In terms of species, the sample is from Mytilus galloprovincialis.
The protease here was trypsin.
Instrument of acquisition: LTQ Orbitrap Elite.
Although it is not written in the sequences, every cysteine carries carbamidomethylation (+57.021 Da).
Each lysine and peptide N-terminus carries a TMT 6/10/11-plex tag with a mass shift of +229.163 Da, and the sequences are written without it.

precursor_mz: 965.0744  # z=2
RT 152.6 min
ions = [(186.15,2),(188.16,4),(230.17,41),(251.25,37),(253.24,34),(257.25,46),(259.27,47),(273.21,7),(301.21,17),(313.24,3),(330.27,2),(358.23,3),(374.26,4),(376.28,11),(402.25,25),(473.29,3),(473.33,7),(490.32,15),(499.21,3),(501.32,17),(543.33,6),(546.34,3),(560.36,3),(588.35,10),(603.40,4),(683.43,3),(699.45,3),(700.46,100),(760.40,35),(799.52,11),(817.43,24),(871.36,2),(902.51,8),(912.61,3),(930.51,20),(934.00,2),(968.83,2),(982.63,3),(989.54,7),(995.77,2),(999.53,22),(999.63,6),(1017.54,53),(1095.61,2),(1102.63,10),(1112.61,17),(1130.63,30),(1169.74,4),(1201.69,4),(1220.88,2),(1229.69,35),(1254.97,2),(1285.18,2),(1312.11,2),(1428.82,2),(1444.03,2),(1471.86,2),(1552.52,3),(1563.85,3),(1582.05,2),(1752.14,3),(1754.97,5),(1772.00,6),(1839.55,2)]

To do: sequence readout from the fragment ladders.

The precursor's neutral mass is 1928.134 Da, given m/z 965.0744 and charge 2+.

With water plus a proton (19.018) as the starting point, the y ladder from the C-terminus reads:
y1 376.28: +357.26 = K(+229.16)
y2 490.32: +114.04 = N
y3 603.40: +113.08 = L/I
y4 700.46: +97.06 = P
y5 799.52: +99.06 = V
y6 912.61: +113.09 = L/I
y7 999.63: +87.02 = S
y9 1169.74: +170.11 = a gap that could be A + V, or G + L/I
y(n) 1428.82: +259.08 = a gap that could be C(+57.02) + V, or M + Q
Spacing between the final y ion and MH+: 500.32 = a stretch that the mass alone does not identify

From the N-terminus, the b series, with one proton (1.007) as its origin:
b1 301.21: +300.20 = A with the terminal +229.16
b2 402.25: +101.04 = T
b3 501.32: +99.07 = V
b4 588.35: +87.03 = S
b6 760.40: +172.05 = a gap that could be D + G
b7 817.43: +57.03 = G
b8 930.51: +113.08 = L/I
b9 1017.54: +87.03 = S
b10 1130.63: +113.09 = L/I
b11 1229.69: +99.06 = V

That gives ATVS<172.05>GLSLVPLNK; these steps do not settle the rest. Any L could be I.

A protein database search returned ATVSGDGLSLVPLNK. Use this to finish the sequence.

Gap 172.05 -> GD (172.048)
Its calculated mass is 1928.135 Da, and the precursor gives 1928.134.

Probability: 0.99
Annotated peaks:
  700.46 y4
  1017.54 b9
  230.17 intact tag
  760.40 b6
  1229.69 b11
  1130.63 b10
  402.25 b2
  817.43 b7
  999.53 b9-H2O
  930.51 b8
  1112.61 b10-H2O
  501.32 b3
  301.21 b1
  490.32 y2
  799.52 y5
  376.28 y1
  588.35 b4
  1102.63 a10
  902.51 a8
  273.21 a1
  989.54 a9
  473.33 a3
  999.63 y7
  1169.74 y9
  374.26 a2
  603.40 y3
  912.61 y6
  560.36 a4
  473.29 y2-NH3
  683.43 y4-NH3
  1428.82 y12